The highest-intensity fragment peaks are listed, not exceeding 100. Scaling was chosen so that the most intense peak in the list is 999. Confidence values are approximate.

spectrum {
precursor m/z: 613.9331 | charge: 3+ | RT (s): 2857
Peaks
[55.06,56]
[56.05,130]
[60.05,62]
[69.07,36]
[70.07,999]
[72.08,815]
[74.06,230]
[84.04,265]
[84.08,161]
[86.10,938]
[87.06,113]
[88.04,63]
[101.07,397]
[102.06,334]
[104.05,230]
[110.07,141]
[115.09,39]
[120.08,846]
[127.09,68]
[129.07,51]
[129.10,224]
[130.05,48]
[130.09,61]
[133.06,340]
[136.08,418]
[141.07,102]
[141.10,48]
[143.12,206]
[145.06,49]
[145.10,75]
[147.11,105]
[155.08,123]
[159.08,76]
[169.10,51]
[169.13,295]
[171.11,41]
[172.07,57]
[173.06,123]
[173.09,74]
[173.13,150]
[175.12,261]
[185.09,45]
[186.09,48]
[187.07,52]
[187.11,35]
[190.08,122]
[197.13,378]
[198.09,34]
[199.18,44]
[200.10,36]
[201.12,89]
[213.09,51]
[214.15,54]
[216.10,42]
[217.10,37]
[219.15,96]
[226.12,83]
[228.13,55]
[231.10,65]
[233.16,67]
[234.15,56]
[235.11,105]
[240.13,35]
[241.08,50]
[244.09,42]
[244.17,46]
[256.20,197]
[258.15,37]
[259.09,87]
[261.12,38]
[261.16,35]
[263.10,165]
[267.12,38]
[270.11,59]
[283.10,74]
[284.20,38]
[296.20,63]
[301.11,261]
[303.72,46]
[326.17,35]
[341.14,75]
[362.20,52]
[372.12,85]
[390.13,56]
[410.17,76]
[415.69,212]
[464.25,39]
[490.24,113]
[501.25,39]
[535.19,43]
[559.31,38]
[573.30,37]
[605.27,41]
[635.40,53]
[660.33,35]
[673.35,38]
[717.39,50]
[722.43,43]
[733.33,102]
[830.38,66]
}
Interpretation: EEMYVGTEAPGADWER
Confidence: 90%
Modified residues: none
Explained intensity: 37%
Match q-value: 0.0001
From protein: Valine--tRNA ligase (valS, A0A3F3GZL7)
Location: 439-454
Stretches of unproven order: Y4-A9, G11-A12, W14-E15
Fragment assignments:
* 70.07 = immonium P
* 72.08 = immonium V
* 74.06 = immonium T
* 84.04 = immonium E-H2O
* 88.04 = immonium D
* 102.06 = a1+
* 104.05 = immonium M
* 136.08 = immonium Y
* 175.12 = y1+
* 226.12 = APG internal
* 231.10 = a2+
* 240.13 = VGT-H2O internal
* 241.08 = b2-H2O+
* 244.09 = GAD internal
* 258.15 = VGT internal
* 259.09 = b2+
* 341.14 = PGAD internal
* 372.12 = b3-H2O+
* 390.13 = b3+
* 415.69 = y7++
* 490.24 = y3+
* 535.19 = b4-H2O+
* 605.27 = y4+
* 733.33 = y6+
* 830.38 = y7+

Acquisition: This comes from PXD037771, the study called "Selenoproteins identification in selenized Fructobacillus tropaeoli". The sample under study is from Fructobacillus tropaeoli. Sample conditions: strain: CRL 2034; material: cell-free extract; medium: MRSf; time: 24 h growth; extract: size-exclusion chromatography selenium peak fraction, trypsin digest. For digestion, trypsin was used. Mass spectrometer: Q Exactive HF. Fragmentation method: HCD.